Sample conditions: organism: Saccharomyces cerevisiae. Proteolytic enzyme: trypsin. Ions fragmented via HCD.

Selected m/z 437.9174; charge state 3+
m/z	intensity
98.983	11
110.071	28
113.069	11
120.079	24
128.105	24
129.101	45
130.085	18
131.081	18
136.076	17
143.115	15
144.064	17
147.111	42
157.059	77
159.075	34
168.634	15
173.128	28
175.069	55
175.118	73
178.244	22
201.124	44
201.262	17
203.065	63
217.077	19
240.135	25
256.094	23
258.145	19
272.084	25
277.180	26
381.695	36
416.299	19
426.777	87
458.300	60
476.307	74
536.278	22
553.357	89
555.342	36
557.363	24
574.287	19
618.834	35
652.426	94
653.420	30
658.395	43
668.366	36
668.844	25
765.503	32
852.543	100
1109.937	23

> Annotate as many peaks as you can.
y1 +R 175.118, y3 +LK 416.299, y4 +H 553.357, y4++ 277.180, y5 +V 652.426, y6 +I 765.503, y7 +S 852.543, y7++ 426.777, y8++ +V 476.307, y10++ +SA 555.342, b2 +SD 203.065, b3-H2O 272.084, a2 175.069, internal SA-CO 131.081, internal SA 159.075, internal SI-CO 173.128, internal SI 201.124, internal SAV-H2O 240.135, internal SAV 258.145, imm H 110.071

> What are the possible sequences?
SDSAVSIVHLKR (secure)

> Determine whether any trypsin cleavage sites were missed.
It contains 1, located after K11.

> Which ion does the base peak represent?
The ion y7 gives the peak at m/z 852.543; it corresponds to the last 7 residues (SIVHLKR), charge 1+.